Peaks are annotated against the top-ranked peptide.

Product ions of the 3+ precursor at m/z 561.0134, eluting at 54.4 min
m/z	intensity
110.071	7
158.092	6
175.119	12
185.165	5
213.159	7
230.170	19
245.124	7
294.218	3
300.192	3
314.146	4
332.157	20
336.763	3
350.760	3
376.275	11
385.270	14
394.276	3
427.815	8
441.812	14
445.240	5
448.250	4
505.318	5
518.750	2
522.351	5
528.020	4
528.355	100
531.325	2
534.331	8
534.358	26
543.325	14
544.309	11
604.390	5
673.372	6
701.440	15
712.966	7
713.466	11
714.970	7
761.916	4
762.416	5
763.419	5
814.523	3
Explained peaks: cleaved tag at 230.170, b1++ at 294.218, b2++ at 350.760, y1 at 376.275, b3-H3PO4++ at 385.270, b4-H3PO4++ at 441.812, y2 at 505.318, parent-H3PO4+++ at 528.355, y3 at 604.390, y4 at 701.440, y5 at 814.523
Top hit: [+229.1629]-K[+229.1629]LS[+79.9663]LPVEK[+229.1629] - 99%
PTMs: a TMT 6/10/11-plex tag on the N-terminus, a TMT 6/10/11-plex tag on K1, phosphorylation on S3 and a TMT 6/10/11-plex tag on K8
Chemical formula: C66[13C]12H137N13[15N]3O21P
Monoisotopic mass: 1680.0195 Da
Share of listed intensity explained: 47%
Backbone bonds with an ion: 7 of 7
Protein match: mRNA-decapping enzyme 1B (Dcp1b, Q3U564)
Organism: Mus musculus

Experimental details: Sample: Mus musculus. Experimental condition: strain: C57BL/6J; material: quadriceps muscle; extract: TiO2 phosphopeptide enrichment (acetyl-lysine flow-through); sex: female; mixed groups: young, aged, aged + Corylin, pooled reference. Peptides were produced with trypsin as the protease. Acquisition was done on Orbitrap Fusion Lumos.